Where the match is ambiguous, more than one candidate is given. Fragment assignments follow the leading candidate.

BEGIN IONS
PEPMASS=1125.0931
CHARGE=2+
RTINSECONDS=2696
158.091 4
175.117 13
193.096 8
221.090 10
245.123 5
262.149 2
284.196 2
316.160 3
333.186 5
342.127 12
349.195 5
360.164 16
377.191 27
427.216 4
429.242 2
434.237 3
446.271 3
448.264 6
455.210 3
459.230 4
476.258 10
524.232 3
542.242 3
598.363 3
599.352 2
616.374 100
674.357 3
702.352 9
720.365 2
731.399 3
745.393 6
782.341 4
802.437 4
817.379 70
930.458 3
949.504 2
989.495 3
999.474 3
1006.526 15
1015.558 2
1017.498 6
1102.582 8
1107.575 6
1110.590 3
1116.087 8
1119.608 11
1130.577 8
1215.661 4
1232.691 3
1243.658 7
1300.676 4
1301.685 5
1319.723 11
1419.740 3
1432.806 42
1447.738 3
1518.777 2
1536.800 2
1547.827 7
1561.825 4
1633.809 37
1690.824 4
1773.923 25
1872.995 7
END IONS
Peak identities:
- 175.117: y1 +R
- 262.149: y2 +S
- 333.186: y3 +A
- 446.271: y4 +L
- 616.374: y6 +GI
- 731.399: y7 +D
- 802.437: y8 +A
- 949.504: y9 +F
- 1006.526: y10 +G
- 1119.608: y11 +I
- 1232.691: y12 +I
- 1319.723: y13 +S
- 1432.806: y14 +I
- 1547.827: y15 +D
- 1773.923: y17 +PE
- 1872.995: y18 +V
- 221.090: b2 +GY
- 377.191: b3 +R
- 476.258: b4 +V
- 702.352: b6 +PE
- 817.379: b7 +D
- 930.458: b8 +I
- 1017.498: b9 +S
- 1130.577: b10 +I
- 1243.658: b11 +I
- 1300.676: b12 +G
- 1447.738: b13 +F
- 1518.777: b14 +A
- 1633.809: b15 +D
- 1690.824: b16 +G
- 158.091: y1-NH3
- 245.123: y2-NH3
- 316.160: y3-NH3
- 429.242: y4-NH3
- 598.363: y6-H2O
- 599.352: y6-NH3
- 989.495: y10-NH3
- 1102.582: y11-NH3
- 1215.661: y12-NH3
- 360.164: b3-NH3
- 459.230: b4-NH3
- 999.474: b9-H2O
- 193.096: a2
- 349.195: a3
- 448.264: a4
- 674.357: a6
- 1116.087: p-H2O²⁺
- 284.196: IIG internal
- 342.127: PED internal
- 455.210: PEDI internal
- 542.242: PEDIS internal
- 1301.685: b12 M+1
Peptide matches:
  GYRVPEDISIIGFADGILASR (almost certain, 99%)
PTMs: none
Elemental formula: C101H161N27O31
Monoisotopic mass: 2248.1852 Da
Share of listed intensity explained: 93%
Cleavages seen: 18 of 20
Protein's organism: Flavobacterium johnsoniae
Stretches of unproven order: G1-Y2, P5-E6

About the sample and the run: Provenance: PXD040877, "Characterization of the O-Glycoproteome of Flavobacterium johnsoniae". The sample comes from Flavobacterium johnsoniae UW101. Sample details: strain: UW101; material: soluble fraction; extract: SDS-PAGE gel bands, trypsin digest. The digesting enzyme was trypsin. Spectra from Orbitrap Fusion Lumos.